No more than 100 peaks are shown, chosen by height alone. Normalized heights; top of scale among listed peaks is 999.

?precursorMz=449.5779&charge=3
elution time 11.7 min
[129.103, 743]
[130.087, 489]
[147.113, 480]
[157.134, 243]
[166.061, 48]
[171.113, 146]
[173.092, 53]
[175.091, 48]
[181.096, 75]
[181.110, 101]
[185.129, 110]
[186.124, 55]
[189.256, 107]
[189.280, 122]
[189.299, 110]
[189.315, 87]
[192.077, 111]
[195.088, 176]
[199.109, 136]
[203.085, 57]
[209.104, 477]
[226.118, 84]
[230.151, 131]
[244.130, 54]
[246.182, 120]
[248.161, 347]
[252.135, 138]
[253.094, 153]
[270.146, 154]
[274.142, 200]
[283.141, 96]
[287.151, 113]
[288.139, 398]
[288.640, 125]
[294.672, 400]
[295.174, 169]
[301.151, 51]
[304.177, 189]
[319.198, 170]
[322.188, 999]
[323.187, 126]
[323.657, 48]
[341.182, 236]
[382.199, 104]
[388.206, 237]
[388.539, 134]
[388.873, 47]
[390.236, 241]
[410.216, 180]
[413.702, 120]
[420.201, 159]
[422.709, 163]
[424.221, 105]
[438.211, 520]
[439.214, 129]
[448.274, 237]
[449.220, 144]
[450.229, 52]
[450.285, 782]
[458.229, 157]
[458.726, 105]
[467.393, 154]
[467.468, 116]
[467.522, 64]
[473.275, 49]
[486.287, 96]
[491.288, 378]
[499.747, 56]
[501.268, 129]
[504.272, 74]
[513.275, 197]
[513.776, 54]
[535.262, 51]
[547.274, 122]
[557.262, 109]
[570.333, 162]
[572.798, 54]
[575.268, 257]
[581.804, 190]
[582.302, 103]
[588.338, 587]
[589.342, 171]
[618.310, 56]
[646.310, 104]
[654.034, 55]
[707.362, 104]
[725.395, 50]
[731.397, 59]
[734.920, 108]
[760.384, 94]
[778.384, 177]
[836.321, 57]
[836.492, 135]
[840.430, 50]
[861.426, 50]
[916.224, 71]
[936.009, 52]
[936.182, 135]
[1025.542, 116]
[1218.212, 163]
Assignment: no reliable match
Precursor neutral mass: 1345.712 Da

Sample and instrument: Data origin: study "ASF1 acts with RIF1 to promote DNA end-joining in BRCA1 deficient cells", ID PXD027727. organism=Homo sapiens. Experimental condition: strain: HEK293T; material: cells; genotype: SFB tag knock-in at endogenous RIF1 N-terminus; treatment: bait: SFB-RIF1; extract: soluble fraction, tandem affinity purification. The sample was digested using trypsin. Fragmentation: HCD; instrument: Q Exactive HF.